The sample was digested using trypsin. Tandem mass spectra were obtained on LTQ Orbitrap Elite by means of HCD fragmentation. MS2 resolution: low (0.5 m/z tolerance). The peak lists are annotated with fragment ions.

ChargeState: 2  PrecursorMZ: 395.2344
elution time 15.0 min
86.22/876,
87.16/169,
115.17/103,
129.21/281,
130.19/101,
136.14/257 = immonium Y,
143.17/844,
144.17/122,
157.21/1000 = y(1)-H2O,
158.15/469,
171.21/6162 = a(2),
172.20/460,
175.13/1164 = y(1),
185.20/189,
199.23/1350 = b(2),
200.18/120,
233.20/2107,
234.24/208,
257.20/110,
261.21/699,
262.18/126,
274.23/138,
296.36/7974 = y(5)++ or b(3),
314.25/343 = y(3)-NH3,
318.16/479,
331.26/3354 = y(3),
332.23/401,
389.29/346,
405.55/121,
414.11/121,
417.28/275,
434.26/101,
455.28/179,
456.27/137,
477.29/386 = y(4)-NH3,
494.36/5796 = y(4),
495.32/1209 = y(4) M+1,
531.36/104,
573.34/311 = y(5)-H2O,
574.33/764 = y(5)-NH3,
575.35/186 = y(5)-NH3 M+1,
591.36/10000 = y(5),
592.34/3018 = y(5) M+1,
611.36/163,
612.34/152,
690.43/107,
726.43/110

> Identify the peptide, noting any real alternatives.
VVPYGVR, high, 99%

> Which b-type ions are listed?
b2.

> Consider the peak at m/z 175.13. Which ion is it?
At m/z 175.13 the ion is y(1), which denotes the last residue (R), charge 1+.

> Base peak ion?
It is y(5) at m/z 591.36: the last 5 residues (PYGVR), charge 1+.